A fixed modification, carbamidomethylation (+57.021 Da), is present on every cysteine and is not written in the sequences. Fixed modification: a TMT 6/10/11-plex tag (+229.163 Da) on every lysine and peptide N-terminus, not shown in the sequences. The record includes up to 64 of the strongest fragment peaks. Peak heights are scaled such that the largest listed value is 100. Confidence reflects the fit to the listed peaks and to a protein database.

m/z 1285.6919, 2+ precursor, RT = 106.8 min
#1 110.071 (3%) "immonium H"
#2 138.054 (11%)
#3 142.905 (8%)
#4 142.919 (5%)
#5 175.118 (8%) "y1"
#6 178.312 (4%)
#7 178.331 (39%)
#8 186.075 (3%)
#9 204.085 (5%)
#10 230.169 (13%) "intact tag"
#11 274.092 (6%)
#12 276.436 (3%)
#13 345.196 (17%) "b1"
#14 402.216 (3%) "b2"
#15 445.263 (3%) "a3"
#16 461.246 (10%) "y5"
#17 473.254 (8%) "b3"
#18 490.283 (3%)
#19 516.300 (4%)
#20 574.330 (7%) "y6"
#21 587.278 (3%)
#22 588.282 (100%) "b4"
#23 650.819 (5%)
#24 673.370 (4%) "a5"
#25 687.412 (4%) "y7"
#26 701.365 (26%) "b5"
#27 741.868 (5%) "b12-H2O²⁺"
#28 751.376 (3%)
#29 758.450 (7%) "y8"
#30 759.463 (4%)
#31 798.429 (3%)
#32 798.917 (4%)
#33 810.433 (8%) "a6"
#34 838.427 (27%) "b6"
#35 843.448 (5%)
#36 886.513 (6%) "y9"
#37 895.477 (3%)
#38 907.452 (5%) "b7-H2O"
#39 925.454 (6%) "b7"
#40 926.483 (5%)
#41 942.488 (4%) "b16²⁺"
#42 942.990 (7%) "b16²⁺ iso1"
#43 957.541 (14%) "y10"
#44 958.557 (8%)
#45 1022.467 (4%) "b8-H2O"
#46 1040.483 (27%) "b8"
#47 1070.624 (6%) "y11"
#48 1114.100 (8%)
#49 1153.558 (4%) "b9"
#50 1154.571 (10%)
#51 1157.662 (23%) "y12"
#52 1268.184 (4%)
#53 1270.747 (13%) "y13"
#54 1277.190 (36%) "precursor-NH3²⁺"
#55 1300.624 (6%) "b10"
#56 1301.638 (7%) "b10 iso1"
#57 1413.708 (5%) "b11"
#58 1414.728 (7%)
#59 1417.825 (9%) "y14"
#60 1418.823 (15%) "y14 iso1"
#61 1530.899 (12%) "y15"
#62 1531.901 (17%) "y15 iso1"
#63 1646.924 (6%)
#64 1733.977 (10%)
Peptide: DGADIHSDLFISIAQALLGGTAR (confidence 99%)
Formula: C110[13C]4H185N30[15N]O36
Calculated mass: 2569.3703 Da
Precursor mass error: -0.4 ppm
Explained intensity: 73%
Cleavages seen: 19 of 22
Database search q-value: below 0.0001
Protein's organism: Homo sapiens
Stretches of unproven order: G19-A22

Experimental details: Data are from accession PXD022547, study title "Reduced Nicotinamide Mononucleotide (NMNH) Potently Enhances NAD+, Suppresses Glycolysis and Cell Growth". Sample origin: Homo sapiens. Sample conditions: material: cultured cells. The digest was prepared with trypsin. Fragmentation: HCD; instrument: Orbitrap Fusion Lumos.